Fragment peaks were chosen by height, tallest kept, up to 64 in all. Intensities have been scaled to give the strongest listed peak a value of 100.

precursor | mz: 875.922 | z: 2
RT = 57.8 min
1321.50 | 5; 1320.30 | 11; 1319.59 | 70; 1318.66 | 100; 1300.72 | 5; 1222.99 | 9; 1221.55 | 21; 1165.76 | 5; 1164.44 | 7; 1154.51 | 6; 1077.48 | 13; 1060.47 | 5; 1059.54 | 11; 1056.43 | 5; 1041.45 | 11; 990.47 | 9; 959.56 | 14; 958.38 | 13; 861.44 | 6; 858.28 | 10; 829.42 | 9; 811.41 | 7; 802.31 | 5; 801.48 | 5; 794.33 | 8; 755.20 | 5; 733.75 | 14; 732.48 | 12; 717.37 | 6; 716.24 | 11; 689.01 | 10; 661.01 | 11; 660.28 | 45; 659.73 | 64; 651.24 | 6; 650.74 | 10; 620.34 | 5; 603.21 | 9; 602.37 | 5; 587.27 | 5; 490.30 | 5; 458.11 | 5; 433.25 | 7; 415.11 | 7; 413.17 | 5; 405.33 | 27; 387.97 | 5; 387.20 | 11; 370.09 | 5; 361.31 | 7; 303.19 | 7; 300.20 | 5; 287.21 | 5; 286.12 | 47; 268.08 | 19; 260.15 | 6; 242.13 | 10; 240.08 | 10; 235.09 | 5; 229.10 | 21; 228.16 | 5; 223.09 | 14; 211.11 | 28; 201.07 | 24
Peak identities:
260.15 y2
361.31 y3
490.30 y4
603.21 y5
732.48 y6
861.44 y7
990.47 y8
1077.48 y9
1164.44 y10
1221.55 y11
1318.66 y12
659.73 y12^2
811.41 y15^2
229.10 b2
286.12 b3
433.25 b4
587.27 b6
242.13 y2-H2O
1059.54 y9-H2O
602.37 y11-H2O^2
1300.72 y12-H2O
211.11 b2-H2O
268.08 b3-H2O
415.11 b4-H2O
201.07 a2
1319.59 y12 isotope
Peptide call: EVGFPGSSEEELETIK (99%)
Molecular formula: C76H119N17O30 | Explained intensity: 60% | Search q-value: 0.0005 | Measured neutral mass: 1749.829 Da | Order not shown by the fragments: I15-K16

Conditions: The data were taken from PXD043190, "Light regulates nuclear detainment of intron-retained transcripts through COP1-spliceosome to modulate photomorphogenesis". Taxon: Arabidopsis thaliana. The sample: genotype: DCS5 overexpression (YFP tag); treatment: immunoprecipitation bait DCS5 (YFP tag). The proteins had been digested by trypsin. Instrument: Orbitrap Fusion, HCD. Low-resolution MS/MS; allow 0.5 m/z on fragment masses.